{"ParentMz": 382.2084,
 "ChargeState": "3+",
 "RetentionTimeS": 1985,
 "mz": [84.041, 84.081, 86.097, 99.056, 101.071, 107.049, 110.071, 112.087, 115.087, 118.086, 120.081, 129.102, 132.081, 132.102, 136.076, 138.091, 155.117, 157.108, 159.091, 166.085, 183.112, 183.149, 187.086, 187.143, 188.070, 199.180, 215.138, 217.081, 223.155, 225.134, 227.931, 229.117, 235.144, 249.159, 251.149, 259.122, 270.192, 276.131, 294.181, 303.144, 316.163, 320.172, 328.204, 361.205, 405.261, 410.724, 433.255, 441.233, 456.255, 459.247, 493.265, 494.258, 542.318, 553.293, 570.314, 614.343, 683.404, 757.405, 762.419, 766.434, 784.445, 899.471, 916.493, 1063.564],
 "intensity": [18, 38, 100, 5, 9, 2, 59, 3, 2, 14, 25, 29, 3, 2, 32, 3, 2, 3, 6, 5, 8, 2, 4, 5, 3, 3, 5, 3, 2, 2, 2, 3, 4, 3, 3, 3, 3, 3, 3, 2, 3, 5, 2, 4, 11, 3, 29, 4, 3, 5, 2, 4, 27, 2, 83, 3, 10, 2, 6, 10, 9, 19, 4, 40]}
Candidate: RLYHITDQV (firm)
Mods: none
Mass error: -0.2 ppm
Bonds covered: 7 of 8
Taxon: Homo sapiens
Order not fixed by the main ion series: R1-L2
Ions assigned:
118.09 → y1
270.19 → b2
433.26 → b3
570.31 → b4
683.40 → b5
784.45 → b6
899.47 → b7
229.12 → y2-17
553.29 → b4-17
766.43 → b6-18
441.23 → b7-18^2+
405.26 → a3
542.32 → a4
187.14 → internal IT-28
215.14 → internal IT
217.08 → internal TD
223.16 → internal HI-28
251.15 → internal HI
86.10 → immonium L/I
101.07 → immonium Q
110.07 → immonium H
112.09 → immonium R-17
136.08 → immonium Y

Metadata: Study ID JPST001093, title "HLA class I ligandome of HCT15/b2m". This sample is of Homo sapiens origin. Immunopeptidomics study profiling the HLA class I ligandome (peptides presented by HLA class I) of the colorectal cancer cell line HCT15 carrying beta-2-microglobulin (HCT15/b2m). HLA class I complexes were immunoprecipitated with the W6/32 antibody and the eluted peptides analysed by LC-MS/MS; a single run is deposited. No digest: the peptides were measured without adding a protease. Instrument: Q Exactive.